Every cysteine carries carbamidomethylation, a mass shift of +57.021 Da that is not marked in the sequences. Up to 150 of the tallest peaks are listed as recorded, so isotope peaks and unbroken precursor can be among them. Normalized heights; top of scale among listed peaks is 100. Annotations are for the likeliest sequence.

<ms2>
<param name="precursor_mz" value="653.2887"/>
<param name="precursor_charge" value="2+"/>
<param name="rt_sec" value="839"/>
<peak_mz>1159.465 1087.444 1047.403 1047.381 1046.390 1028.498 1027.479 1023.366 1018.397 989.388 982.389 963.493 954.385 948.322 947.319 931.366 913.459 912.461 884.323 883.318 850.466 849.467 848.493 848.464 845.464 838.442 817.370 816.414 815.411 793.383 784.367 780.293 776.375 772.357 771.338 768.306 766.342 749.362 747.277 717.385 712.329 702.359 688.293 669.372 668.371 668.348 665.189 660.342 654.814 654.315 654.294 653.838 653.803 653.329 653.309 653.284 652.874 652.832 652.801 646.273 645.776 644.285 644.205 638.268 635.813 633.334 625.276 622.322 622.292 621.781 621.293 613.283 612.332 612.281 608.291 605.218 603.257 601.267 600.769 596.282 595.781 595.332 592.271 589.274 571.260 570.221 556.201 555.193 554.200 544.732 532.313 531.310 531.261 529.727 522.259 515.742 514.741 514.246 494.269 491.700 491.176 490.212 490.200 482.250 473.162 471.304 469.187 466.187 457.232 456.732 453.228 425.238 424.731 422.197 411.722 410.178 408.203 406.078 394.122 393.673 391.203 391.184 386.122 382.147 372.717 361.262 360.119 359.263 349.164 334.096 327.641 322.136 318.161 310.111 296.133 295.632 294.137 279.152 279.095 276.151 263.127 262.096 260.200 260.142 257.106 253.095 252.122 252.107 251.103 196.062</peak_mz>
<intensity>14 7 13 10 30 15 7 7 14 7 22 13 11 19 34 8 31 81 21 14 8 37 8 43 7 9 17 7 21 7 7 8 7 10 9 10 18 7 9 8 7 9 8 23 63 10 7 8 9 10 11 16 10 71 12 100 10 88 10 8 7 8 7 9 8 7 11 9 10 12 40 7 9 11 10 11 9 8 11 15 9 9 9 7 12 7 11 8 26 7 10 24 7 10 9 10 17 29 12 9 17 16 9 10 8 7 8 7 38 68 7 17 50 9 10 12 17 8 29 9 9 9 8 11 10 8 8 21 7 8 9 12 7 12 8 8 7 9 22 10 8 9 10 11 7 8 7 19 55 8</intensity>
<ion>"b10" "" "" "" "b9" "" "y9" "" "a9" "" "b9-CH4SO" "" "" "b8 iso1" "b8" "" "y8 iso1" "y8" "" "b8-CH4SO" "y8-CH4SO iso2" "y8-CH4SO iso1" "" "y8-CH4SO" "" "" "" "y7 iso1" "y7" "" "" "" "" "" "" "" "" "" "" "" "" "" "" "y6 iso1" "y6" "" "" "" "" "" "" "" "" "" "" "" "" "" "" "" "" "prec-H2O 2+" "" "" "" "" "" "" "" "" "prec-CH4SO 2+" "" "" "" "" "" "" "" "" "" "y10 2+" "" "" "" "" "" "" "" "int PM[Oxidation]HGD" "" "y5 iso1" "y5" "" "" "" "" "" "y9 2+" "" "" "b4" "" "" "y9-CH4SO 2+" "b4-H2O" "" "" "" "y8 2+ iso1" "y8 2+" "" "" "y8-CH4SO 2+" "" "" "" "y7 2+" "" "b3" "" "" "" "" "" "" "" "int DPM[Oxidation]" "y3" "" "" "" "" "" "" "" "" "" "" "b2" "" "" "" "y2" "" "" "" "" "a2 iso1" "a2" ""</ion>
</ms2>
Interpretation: DYDPM[Oxidation]HGDVIK, probability 99%
PTMs: oxidation on M5 | Molecular formula: C56H84N14O20S | Calculated monoisotopic mass: 1304.5707 Da | Mass error: -6.0 ppm | Matched intensity: 43% | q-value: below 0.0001 | Source protein: Tyrosine-protein kinase Lyn (Lyn, P25911) | Residues: 171-181 | Organism: Mus musculus | Order taken from the database: G7-D8

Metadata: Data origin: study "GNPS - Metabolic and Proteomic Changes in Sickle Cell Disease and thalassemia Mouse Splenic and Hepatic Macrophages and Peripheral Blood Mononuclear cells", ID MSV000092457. Species: Mus musculus. The sample: material: spleen macrophages; health: beta-thalassemia; genotype: Hbbth3/+ (heterozygous beta1/beta2 globin deletion). Digested with trypsin. Tandem mass spectra were obtained on timsTOF Pro 2.